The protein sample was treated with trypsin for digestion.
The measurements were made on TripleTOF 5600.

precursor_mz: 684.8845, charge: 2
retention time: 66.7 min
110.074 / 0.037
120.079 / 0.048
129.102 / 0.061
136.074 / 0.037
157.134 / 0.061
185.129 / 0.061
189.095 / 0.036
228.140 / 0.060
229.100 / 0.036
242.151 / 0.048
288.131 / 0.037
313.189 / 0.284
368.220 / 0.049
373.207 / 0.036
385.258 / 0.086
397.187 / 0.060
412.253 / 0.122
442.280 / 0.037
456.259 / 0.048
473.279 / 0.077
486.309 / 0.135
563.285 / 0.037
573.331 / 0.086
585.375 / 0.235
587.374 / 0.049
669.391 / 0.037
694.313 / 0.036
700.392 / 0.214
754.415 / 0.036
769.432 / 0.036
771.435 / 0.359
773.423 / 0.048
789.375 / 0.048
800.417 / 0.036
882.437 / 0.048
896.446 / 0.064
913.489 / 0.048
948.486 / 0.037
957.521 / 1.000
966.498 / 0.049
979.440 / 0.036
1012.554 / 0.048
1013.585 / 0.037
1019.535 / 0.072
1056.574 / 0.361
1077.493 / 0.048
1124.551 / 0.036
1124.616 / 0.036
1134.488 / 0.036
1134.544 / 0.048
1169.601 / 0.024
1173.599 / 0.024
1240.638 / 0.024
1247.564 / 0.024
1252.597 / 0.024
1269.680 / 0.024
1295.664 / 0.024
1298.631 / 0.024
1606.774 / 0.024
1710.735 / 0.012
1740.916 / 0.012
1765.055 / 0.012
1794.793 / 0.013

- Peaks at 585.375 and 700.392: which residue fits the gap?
  The interval measures 115.017 and matches aspartate (D), residue mass 115.027.

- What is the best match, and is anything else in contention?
  ALQVWADVTPLR [99%]

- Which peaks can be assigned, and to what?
  a2 157.134
b2 185.129
int LQ 242.151
b3 313.189
y3 385.258
b4 412.253
y4 486.309
y5 585.375
y6 700.392
y7-NH3 754.415
y7 771.435
y8 957.521
b9-H2O 966.498
y9 1056.574

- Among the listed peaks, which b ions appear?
  b2, b3 and b4.

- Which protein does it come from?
  interstitial collagenase (A0A8C1WXU4), residues 137 to 148 (shared; other genes: 12).

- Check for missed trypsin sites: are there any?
  None present.

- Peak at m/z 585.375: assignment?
  The peak at m/z 585.375 is y5: the last 5 residues (VTPLR), charge 1+.